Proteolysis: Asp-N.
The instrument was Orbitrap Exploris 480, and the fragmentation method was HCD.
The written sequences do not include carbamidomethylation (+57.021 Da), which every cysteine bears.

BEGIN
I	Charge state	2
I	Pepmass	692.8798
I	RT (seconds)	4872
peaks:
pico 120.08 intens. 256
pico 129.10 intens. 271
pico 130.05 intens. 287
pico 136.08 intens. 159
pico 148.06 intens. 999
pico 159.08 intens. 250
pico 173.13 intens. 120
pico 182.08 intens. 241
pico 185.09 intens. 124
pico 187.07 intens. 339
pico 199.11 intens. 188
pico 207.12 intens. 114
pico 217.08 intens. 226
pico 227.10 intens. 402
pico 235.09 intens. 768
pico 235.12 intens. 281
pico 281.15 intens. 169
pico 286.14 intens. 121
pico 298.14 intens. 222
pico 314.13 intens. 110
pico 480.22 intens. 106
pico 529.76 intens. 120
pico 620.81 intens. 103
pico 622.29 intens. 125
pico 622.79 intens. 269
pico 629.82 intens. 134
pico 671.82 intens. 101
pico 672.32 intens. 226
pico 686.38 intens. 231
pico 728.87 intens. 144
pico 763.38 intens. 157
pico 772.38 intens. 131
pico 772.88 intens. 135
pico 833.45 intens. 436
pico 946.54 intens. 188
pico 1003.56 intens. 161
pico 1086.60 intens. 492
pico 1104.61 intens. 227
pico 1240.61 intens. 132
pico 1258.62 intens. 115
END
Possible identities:
1) KVGTNSVFLGTVY	0.99
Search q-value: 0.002
Specificity: one end was not made by the enzyme
Stretches of unproven order: K1-V7
Fragment assignments: 120.08 (imm(F)), 136.08 (imm(Y)), 182.08 (y1), 281.15 (y2), 686.38 (b7), 833.45 (b8), 946.54 (b9), 1003.56 (b10), 1086.60 (b11-H2O), 1104.61 (b11)